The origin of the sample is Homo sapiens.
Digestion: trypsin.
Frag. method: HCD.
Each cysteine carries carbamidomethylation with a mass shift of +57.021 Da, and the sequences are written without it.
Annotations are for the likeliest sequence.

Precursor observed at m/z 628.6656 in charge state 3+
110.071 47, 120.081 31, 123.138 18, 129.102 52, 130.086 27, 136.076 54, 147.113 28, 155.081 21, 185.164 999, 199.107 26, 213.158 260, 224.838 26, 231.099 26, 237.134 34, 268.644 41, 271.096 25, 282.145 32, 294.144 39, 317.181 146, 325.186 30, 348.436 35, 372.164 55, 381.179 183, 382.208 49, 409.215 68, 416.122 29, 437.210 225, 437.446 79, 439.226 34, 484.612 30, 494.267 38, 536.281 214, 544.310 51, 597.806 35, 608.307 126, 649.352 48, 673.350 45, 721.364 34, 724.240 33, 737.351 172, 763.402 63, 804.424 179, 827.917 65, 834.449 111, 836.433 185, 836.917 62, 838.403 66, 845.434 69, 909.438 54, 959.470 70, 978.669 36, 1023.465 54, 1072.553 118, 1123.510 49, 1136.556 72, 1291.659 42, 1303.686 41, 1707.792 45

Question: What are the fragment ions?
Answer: 110.071 H immonium | 129.102 y1-18 | 130.086 y1-17 | 147.113 y1 | 185.164 a2 | 199.107 internal-PT | 213.158 b2 | 231.099 internal-TE | 237.134 internal-HV | 294.144 y2 | 317.181 y3-64 | 325.186 b6^2 | 381.179 y3 | 437.210 internal-PTTH | 439.226 internal-TTHV | 494.267 y4 | 536.281 internal-PTTHV | 544.310 y5-64 | 608.307 y5 | 673.350 y6-64 | 737.351 y6 | 804.424 y15-64^2 | 827.917 y15-17^2 | 836.433 y15^2 | 838.403 y7 | 845.434 y8-64 | 909.438 y8 | 1023.465 y9 | 1136.556 y10

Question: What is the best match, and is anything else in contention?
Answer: LVPTTHVLNATENISM(+15.99)K (0.99)